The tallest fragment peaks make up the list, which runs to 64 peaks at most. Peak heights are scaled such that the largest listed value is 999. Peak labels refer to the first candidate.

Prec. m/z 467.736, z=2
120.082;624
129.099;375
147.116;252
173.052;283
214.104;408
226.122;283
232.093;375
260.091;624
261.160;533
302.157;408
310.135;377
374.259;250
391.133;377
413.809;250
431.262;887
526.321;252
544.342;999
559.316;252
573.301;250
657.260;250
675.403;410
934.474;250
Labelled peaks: 147.116: y1 | 261.160: y2 | 431.262: y4 | 544.342: y5 | 675.403: y6 | 260.091: b3 | 391.133: b4 | 232.093: a3 | 934.474: prec | 302.157: internal MIG
Ranking:
1. DGSMIGLNK - 99%
Modified residues: none
Calculated monoisotopic mass: 933.4590 Da
Matched intensity: 57%
Bonds covered: 5 of 8
Precursor neutral mass: 933.457 Da
Order taken from the database: D1-S3, G6-L7

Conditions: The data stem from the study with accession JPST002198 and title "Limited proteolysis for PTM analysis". Proteolytic enzyme: trypsin. Instrument for these spectra: TripleTOF 5600.